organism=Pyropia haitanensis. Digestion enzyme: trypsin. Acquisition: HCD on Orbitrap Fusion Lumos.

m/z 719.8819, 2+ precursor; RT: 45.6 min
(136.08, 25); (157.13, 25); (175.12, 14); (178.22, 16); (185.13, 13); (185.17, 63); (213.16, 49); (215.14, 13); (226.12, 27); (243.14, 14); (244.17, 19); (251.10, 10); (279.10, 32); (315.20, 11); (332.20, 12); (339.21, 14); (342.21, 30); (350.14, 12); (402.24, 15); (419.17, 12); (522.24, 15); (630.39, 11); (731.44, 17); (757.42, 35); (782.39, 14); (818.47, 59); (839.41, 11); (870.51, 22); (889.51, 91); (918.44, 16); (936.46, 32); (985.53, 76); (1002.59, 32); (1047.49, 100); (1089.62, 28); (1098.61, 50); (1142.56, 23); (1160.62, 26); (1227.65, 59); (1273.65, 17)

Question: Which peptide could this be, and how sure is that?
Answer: YDASLASTLQTLR, high

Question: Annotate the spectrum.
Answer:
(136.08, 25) Y immonium; (157.13, 25) none; (175.12, 14) y1; (178.22, 16) none; (185.13, 13) none; (185.17, 63) none; (213.16, 49) none; (215.14, 13) none; (226.12, 27) none; (243.14, 14) none; (244.17, 19) none; (251.10, 10) a2; (279.10, 32) b2; (315.20, 11) none; (332.20, 12) none; (339.21, 14) none; (342.21, 30) none; (350.14, 12) b3; (402.24, 15) none; (419.17, 12) none; (522.24, 15) none; (630.39, 11) y5; (731.44, 17) y6; (757.42, 35) none; (782.39, 14) none; (818.47, 59) y7; (839.41, 11) none; (870.51, 22) none; (889.51, 91) y8; (918.44, 16) none; (936.46, 32) none; (985.53, 76) none; (1002.59, 32) y9; (1047.49, 100) none; (1089.62, 28) y10; (1098.61, 50) none; (1142.56, 23) none; (1160.62, 26) none; (1227.65, 59) none; (1273.65, 17) none

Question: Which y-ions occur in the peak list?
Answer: y1, y5, y6, y7, y8, y9 and y10.

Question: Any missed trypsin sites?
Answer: No.